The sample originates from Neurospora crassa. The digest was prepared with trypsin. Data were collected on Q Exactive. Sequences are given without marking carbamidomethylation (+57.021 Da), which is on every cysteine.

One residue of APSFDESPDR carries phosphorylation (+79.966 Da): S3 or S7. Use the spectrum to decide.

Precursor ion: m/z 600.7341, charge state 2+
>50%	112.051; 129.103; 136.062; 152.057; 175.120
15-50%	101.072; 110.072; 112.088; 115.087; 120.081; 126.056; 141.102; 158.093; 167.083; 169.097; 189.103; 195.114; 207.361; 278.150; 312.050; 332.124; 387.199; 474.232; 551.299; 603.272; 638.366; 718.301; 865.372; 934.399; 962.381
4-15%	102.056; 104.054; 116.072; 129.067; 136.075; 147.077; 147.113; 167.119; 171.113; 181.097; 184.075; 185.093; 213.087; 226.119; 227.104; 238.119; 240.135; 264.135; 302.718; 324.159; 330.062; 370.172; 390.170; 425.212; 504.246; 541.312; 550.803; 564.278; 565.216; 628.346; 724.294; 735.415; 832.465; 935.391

The site of modification is S3; the peptide is APS[Phospho]FDESPDR. The observation of y4+ at 474.232, y5+ at 603.272 and y6+ at 718.301 is consistent with S3 and inconsistent with S7.

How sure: 99%
Interpreted peaks: {"y1+": 175.120, "Imm-F": 120.081, "y4+": 474.232, "y5+": 603.272, "y8-H3PO4+": 934.399, "y6+": 718.301, "a2+": 141.102, "b2+": 169.097, "Imm-R-NH3": 112.088, "y1-NH3+": 158.093, "y3+": 387.199, "y7+": 865.372, "y3-NH3+": 370.172, "b3-H3PO4+": 238.119, "Imm-E": 102.056, "y9++": 565.216}